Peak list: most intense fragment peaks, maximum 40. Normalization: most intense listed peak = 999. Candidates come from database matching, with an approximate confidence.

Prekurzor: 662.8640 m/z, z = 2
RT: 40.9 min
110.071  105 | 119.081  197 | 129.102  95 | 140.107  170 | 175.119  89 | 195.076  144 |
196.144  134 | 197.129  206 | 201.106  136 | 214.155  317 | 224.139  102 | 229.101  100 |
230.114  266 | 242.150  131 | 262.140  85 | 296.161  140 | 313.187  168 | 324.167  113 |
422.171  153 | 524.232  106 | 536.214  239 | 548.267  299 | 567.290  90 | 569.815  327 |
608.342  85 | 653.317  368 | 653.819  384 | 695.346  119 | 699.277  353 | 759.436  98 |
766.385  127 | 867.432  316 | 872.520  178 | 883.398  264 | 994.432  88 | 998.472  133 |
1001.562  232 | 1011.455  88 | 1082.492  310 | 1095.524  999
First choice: SVHELEK(prop)SK(prop)R, strong, 85%
Modifications: propionylation on K7 and propionylation on K9; Chemical formula: C57H97N17O19; Calculated mass: 1323.7147 Da; Error: -0.9 ppm; Matched intensity: 15%; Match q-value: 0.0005; Species: Homo sapiens; Observed mass: 1323.713 Da; Order taken from the database: S1-V2, E6-K9
Assigned peaks:
175.12,y1
759.44,y5
872.52,y6
1001.56,y7
569.82,y8++
324.17,b3
567.29,b9-NH3++
110.07,immonium H

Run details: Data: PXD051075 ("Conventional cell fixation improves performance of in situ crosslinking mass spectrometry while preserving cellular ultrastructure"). The study's record names Escherichia coli and Homo sapiens. Conditions of this sample: strain: A549; material: cells; treatment: 4% formaldehyde fixation; dose: 1 mM labeling reagent; time: 30 min labeling; medium: Ham's F-12K with 10% FBS. Enzymatic digestion was performed using trypsin. Data were collected with HCD fragmentation on Orbitrap Eclipse.